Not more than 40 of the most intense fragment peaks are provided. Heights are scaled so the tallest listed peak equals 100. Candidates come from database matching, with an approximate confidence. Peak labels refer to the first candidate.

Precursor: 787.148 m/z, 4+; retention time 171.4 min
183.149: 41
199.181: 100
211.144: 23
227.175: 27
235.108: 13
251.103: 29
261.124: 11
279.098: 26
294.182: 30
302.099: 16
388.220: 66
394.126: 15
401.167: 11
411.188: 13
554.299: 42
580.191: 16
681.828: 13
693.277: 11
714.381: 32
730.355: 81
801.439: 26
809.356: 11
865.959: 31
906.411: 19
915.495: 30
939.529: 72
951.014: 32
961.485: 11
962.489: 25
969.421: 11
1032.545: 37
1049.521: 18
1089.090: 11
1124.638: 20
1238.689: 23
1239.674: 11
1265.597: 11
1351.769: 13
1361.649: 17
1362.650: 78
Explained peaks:
y4: 388.220
y7 +PTQ: 714.381
y9 +PK: 939.529
y11 +GK: 1124.638
y12 +N: 1238.689
y13 +L: 1351.769
y15²⁺ +SY: 801.439
y16²⁺ +E: 865.959
y17²⁺ +V: 915.495
y18²⁺ +A: 951.014
y19²⁺ +Y: 1032.545
y20²⁺ +L: 1089.090
b2 +LI: 227.175
b8: 969.421
a2: 199.181
internal-YA: 235.108
internal-SY: 251.103
internal-YD: 279.098
internal-DDA: 302.099
internal-DYD: 394.126
Top hit: LIYDYDDALYAVESYLNGKPKPTQPGSK (confidence 0.90)
Cleavages seen: 13 of 27
Organism: Chlorobaculum tepidum
Precursor neutral mass: 3144.563 Da

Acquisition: The biological material was derived from Chlorobaculum tepidum TLS. Digest: trypsin. Fragmentation used: HCD.